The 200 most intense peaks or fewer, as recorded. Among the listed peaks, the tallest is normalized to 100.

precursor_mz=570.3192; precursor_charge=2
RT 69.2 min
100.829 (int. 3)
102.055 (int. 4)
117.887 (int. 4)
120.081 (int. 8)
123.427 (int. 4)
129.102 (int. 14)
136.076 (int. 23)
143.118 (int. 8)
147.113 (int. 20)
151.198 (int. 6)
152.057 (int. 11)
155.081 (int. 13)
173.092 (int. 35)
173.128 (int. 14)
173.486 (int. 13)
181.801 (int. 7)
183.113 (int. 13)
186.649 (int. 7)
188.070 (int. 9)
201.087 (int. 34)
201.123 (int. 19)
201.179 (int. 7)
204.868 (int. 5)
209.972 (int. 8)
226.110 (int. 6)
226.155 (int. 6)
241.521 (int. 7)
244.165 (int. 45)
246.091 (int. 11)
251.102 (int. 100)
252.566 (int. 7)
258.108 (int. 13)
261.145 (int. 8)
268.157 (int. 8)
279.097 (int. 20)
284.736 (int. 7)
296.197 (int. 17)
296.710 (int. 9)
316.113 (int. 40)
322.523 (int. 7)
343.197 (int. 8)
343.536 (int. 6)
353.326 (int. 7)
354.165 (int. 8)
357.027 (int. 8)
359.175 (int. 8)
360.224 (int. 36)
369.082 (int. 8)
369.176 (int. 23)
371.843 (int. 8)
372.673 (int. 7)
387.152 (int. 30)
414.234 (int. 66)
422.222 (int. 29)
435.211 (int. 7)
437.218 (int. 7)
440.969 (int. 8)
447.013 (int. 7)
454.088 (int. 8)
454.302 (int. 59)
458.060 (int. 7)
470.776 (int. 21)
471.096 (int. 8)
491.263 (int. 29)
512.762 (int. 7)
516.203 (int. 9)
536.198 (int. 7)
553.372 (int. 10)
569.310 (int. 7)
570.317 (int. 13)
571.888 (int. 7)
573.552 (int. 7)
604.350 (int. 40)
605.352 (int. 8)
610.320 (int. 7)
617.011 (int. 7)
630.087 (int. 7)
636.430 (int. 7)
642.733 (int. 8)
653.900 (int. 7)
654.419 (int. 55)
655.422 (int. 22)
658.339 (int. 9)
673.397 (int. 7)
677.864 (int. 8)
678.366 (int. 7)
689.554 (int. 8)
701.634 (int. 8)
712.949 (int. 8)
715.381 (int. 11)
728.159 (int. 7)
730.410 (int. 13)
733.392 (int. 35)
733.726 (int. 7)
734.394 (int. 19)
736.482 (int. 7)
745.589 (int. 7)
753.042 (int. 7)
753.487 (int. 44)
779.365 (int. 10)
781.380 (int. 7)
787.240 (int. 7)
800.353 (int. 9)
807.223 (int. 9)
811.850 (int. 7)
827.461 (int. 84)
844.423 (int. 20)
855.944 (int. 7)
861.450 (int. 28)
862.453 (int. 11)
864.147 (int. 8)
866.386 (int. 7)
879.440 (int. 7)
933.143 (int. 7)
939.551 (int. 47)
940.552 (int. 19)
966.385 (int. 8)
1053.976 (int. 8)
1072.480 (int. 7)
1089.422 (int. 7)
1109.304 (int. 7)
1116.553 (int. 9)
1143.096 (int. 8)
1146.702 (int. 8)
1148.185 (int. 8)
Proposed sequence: AEDAVTVPLPK
Confidence in the match: firm
PTMs: none; Chemical formula: C51H86N12O17; Matched intensity: 27%; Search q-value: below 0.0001; Protein's organism: Chlamydomonas reinhardtii; Residues the ladder does not order: A1-E2, P8-L9
Annotation:
147.113  y1
244.165  y2
454.302  y4
553.372  y5
654.419  y6
753.487  y7
939.551  y9
201.087  b2
316.113  b3
387.152  b4
129.102  y1-H2O
226.155  y2-H2O
173.092  a2
570.317  p²⁺
102.055  immonium E
655.422  y6 M+1
940.552  y9 M+1

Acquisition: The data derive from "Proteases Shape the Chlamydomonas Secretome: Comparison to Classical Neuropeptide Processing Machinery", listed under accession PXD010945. The material is from Chlamydomonas reinhardtii. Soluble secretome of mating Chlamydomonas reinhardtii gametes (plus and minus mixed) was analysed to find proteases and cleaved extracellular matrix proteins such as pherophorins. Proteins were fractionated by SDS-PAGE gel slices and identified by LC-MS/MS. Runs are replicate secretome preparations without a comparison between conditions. Experimental condition: material: soluble secretome of mating gametes; extract: SDS-PAGE gel slice, tryptic digest. The digesting enzyme was trypsin. Recorded on Orbitrap Fusion.